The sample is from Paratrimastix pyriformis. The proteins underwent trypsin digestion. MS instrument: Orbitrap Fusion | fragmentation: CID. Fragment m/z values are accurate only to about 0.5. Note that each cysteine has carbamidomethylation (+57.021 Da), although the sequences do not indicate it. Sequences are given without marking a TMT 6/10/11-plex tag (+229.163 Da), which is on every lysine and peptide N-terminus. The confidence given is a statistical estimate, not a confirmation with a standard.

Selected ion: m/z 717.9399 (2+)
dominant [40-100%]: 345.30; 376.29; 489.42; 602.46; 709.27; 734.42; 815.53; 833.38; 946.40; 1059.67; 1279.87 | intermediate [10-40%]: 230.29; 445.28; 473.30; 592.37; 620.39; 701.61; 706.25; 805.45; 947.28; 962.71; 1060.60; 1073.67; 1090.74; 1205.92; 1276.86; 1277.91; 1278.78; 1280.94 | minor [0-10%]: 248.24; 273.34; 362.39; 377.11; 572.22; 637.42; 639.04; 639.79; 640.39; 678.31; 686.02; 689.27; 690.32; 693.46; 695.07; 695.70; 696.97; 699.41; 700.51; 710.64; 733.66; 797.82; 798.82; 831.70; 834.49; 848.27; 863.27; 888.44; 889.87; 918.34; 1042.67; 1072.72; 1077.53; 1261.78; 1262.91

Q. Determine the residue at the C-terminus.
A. Lysine, symbol K.

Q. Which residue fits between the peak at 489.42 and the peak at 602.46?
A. The step is 113.04; leucine or isoleucine (L/I) has residue mass 113.08 and matches it.

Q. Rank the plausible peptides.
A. DQFNVLIK
Probability correct: 99%
Competing matches: none

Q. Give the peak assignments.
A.
345.30,b_1
376.29,y_1
377.11,y_1 M+1
445.28,a_2
473.30,b_2
489.42,y_2
592.37,a_3
602.46,y_3
620.39,b_3
701.61,y_4
709.27,p-H2O^2+
734.42,b_4
805.45,a_5
815.53,y_5
833.38,b_5
834.49,b_5 M+1
962.71,y_6
1042.67,b_7-NH3
1059.67,b_7
1060.60,b_7 M+1
1072.72,y_7-H2O
1073.67,y_7-NH3
1090.74,y_7